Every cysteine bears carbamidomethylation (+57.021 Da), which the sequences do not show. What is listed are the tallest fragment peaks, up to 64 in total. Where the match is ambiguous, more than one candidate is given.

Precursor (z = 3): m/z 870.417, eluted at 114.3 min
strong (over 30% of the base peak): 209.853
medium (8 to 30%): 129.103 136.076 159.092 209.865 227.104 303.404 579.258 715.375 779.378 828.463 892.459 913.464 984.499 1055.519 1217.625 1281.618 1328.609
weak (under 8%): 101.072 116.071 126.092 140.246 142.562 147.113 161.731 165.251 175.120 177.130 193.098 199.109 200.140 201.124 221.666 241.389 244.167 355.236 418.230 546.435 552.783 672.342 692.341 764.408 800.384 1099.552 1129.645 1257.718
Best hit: IDQAKEDLWNDPEYLSLM(ox)QER
Certainty: very strong
Modifications: oxidation on M18 | Chemical formula: C113H173N29O40S | Theoretical neutral mass: 2608.2115 Da | Intensity explained: 40% | Bond coverage: 10 of 20 | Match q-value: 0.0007 | Source protein: Protein NipSnap (Nipsnap, Q9VXK0) | Position in protein: 124-144 | Residues whose order the peaks leave open: I1-D7, N10-D11, P12-E13, M18-E20
Marked peaks:
* 101.072 = Imm-Q
* 136.076 = Imm-Y
* 159.092 = Imm-W
* 175.120 = y1
* 201.124 = a2
* 579.258 = y4
* 692.341 = y5
* 715.375 = y6-CH4SO
* 779.378 = y6
* 800.384 = b7
* 828.463 = y7-CH4SO
* 892.459 = y7
* 913.464 = b8
* 1055.519 = y8
* 1099.552 = b9
* 1217.625 = y10-CH4SO
* 1281.618 = y10
* 1328.609 = b11

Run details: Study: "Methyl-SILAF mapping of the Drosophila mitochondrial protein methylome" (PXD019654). Source organism: Drosophila melanogaster. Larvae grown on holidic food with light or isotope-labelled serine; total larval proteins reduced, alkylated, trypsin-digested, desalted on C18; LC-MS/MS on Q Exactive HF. Proteins were digested with trypsin. Peptides were fragmented with HCD.